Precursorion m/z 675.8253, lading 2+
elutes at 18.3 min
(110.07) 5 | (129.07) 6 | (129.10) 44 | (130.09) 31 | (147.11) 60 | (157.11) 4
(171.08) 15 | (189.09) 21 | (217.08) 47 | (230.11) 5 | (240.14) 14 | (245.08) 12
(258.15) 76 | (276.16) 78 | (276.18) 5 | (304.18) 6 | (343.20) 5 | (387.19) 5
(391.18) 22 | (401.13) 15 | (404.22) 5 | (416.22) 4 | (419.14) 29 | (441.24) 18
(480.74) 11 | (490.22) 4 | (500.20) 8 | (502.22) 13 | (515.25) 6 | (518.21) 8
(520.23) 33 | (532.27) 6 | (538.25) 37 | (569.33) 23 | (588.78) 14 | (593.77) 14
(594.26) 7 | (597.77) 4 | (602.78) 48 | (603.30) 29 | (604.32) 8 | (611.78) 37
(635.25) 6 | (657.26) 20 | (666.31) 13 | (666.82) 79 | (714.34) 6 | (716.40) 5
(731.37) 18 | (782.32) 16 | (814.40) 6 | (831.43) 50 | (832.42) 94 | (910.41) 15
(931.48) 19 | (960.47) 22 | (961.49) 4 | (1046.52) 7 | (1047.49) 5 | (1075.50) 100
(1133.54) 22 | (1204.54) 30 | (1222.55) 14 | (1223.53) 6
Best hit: RFHKFDEDEK
Reliability: almost certain
Lower-ranked matches: n/a
Modified residues: none; Formula: C60H87N17O19; Theoretical neutral mass: 1349.6364 Da; Precursor error: -0.3 ppm; Species: Mus musculus; Observed mass: 1349.636 Da; Residues whose order the peaks leave open: none
Peaks accounted for:
147.11 y1 +K
276.16 y2 +E
391.18 y3 +D
520.23 y4 +E
635.25 y5 +D
782.32 y6 +F
910.41 y7 +K
597.77 y9^2+ +FH
304.18 b2 +RF
441.24 b3 +H
569.33 b4 +K
716.40 b5 +F
831.43 b6 +D
416.22 b6^2+
960.47 b7 +E
480.74 b7^2+
1075.50 b8 +D
538.25 b8^2+
1204.54 b9 +E
602.78 b9^2+
129.10 y1-H2O
130.09 y1-NH3
258.15 y2-H2O
502.22 y4-H2O
588.78 y9-H2O^2+
814.40 b6-NH3
593.77 b9-H2O^2+
594.26 b9-NH3^2+
276.18 a2
666.82 parent-H2O^2+
217.08 internal-DE-CO
245.08 internal-DE
110.07 imm(H)

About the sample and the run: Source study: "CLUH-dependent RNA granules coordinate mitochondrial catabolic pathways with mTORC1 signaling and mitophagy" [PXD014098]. Species of origin: Mus musculus. Sample details: material: primary hepatocytes; genotype: liver-specific Cluh knockout. The protease here was trypsin. Instrument used: Q Exactive. Fragmentation used: HCD.